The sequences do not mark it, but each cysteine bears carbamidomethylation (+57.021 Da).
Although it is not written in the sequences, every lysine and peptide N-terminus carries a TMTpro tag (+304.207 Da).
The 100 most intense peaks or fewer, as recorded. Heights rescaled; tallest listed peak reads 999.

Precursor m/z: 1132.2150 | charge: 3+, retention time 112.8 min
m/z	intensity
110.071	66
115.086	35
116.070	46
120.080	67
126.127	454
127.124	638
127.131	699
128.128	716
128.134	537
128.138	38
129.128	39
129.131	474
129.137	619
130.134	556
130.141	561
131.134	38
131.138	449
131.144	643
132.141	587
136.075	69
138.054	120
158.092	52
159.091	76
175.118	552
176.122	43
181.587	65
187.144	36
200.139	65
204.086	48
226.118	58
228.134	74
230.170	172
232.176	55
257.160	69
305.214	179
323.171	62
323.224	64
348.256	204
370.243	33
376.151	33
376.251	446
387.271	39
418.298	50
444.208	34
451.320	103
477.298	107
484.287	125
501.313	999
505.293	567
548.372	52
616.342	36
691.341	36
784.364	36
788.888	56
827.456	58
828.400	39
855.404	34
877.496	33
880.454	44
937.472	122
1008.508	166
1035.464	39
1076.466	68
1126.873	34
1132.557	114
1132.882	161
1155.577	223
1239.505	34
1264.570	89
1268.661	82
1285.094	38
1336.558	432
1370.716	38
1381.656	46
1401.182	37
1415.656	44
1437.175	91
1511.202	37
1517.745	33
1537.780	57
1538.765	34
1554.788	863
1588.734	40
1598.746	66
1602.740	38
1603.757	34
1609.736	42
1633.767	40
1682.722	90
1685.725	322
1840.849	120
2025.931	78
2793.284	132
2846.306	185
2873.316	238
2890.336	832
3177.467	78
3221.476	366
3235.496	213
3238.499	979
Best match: AEPPQCTSLAWSADGQTLFAGYTDNLVR plus a sodium ion in place of a proton (+21.982 Da), site not determined, probability 90%
From protein: Small ribosomal subunit protein RACK1 (Rack1, P68040); Taxon: Mus musculus; Precursor neutral mass: 3393.623 Da
Assigned peaks:
120.080: imm F
126.127: reporter
127.124: reporter
127.131: reporter
128.128: reporter
128.134: reporter
128.138: reporter
129.128: reporter
129.131: reporter
129.137: reporter
130.134: reporter
130.141: reporter
131.134: reporter
131.138: reporter
131.144: reporter
132.141: reporter
136.075: imm Y
158.092: y1-NH3
159.091: imm W
175.118: y1
176.122: y1 13C
200.139: internal NL-CO
226.118: internal PQ
228.134: internal NL
257.160: y2-NH3
305.214: whole tag
323.171: internal PPQ
348.256: a1
370.243: y3-NH3
376.251: b1
387.271: y3
444.208: internal TDNL
477.298: a2
484.287: y4-NH3
501.313: y4
505.293: b2
616.342: y5
827.456: b5
880.454: y7
937.472: y8
1008.508: y9
1155.577: y10
1268.661: y11
1554.788: y14
1840.849: b14
2025.931: b16
2793.284: y25
2873.316: y26-NH3
2890.336: y26

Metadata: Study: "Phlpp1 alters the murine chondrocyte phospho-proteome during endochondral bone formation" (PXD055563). Taxon: Mus musculus. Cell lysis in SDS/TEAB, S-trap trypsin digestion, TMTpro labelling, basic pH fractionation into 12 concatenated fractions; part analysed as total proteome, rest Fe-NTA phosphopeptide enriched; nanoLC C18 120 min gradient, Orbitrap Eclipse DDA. Conditions of this sample: material: chondrocytes; extract: total protein (unenriched); fraction: 02. The enzyme used for digestion was trypsin.